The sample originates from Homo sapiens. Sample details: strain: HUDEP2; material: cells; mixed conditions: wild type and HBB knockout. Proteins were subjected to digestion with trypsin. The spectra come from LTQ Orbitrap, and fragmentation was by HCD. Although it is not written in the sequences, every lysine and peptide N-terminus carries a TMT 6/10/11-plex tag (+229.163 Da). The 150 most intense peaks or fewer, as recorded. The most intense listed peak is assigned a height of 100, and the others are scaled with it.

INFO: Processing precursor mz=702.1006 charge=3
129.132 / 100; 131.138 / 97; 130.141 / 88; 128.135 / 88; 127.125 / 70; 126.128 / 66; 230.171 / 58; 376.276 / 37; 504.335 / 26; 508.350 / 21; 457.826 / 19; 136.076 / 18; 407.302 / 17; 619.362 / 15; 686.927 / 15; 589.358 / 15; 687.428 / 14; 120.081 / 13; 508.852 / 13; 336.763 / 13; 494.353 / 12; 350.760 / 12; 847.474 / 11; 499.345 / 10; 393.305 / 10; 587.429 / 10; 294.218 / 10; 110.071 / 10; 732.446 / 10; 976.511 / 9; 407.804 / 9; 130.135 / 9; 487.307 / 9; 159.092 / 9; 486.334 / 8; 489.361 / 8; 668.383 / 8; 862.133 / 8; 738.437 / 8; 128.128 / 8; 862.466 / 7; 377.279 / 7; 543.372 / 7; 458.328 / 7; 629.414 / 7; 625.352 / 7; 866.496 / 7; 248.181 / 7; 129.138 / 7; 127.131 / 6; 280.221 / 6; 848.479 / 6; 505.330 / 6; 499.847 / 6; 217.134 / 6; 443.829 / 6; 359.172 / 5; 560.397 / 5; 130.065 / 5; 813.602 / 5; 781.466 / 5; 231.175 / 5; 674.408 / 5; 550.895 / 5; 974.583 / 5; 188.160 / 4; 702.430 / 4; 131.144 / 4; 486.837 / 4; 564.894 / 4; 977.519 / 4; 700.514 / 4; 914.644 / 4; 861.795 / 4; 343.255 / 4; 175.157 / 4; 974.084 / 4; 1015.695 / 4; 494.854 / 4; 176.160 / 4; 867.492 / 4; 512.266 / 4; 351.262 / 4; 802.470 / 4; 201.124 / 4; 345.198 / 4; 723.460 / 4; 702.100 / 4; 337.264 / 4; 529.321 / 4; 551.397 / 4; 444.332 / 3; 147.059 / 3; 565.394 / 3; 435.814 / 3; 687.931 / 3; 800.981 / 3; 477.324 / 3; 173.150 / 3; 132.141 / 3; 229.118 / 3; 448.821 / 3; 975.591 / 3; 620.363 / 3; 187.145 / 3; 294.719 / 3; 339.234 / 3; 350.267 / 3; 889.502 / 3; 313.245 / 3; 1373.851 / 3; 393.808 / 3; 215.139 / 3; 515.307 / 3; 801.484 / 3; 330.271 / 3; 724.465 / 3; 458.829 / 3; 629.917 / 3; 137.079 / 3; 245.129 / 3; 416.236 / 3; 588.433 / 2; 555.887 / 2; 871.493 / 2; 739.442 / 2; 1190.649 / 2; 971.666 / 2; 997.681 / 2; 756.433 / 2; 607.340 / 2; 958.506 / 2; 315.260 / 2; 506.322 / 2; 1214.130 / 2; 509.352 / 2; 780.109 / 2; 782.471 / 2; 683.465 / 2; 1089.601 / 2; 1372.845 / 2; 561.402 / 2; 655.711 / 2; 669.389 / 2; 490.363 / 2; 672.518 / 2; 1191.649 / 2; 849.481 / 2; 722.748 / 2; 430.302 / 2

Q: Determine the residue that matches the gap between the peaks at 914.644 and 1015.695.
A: Gap of 101.051 observed, consistent with residue mass 101.048 for threonine (T).

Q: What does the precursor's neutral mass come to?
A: That works out to 2103.280 Da: (m/z − 1.00728) × 3.

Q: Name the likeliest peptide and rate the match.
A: {"KILTTIEDLDQK": "almost certain"}

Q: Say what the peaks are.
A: 376.28 = y1; 504.34 = y2; 619.36 = y3; 732.45 = y4; 847.47 = y5; 976.51 = y6; 1089.60 = y7; 1190.65 = y8; 587.43 = b1; 294.22 = b1^2; 350.76 = b2^2; 813.60 = b3; 407.30 = b3^2; 914.64 = b4; 457.83 = b4^2; 1015.70 = b5; 508.35 = b5^2; 564.89 = b6^2; 629.41 = b7^2; 1372.85 = b8; 686.93 = b8^2; 800.98 = b10^2; 487.31 = y2-17; 958.51 = y6-18; 448.82 = b4-18^2; 997.68 = b5-18; 499.35 = b5-18^2; 555.89 = b6-18^2; 672.52 = a2; 702.10 = parent^3; 187.15 = int LT-28; 201.12 = int DL-28; 215.14 = int LT; 229.12 = int DL; 230.17 = tag ion; 126.13 = reporter; 127.13 = reporter; 127.13 = reporter; 128.13 = reporter; 128.14 = reporter; 129.13 = reporter; 129.14 = reporter; 130.14 = reporter; 130.14 = reporter; 131.14 = reporter; 131.14 = reporter; 132.14 = reporter iso1; 231.18 = tag ion iso1; 294.72 = b1^2 iso1; 351.26 = b2^2 iso1; 377.28 = y1 iso1; 407.80 = b3^2 iso1; 458.33 = b4^2 iso1; 458.83 = b4^2 iso2; 499.85 = b5-18^2 iso1; 508.85 = b5^2 iso1; 509.35 = b5^2 iso2; 565.39 = b6^2 iso1; 588.43 = b1 iso1; 620.36 = y3 iso1; 629.92 = b7^2 iso1; 687.43 = b8^2 iso1; 687.93 = b8^2 iso2; 702.43 = parent^3 iso1; 801.48 = b10^2 iso1; 848.48 = y5 iso1; 849.48 = y5 iso2; 977.52 = y6 iso1; 1191.65 = y8 iso1; 1373.85 = b8 iso1

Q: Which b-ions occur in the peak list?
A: b1, b2, b3, b4, b5, b6, b7, b8 and b10.

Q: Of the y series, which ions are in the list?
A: y1, y2, y3, y4, y5, y6, y7 and y8.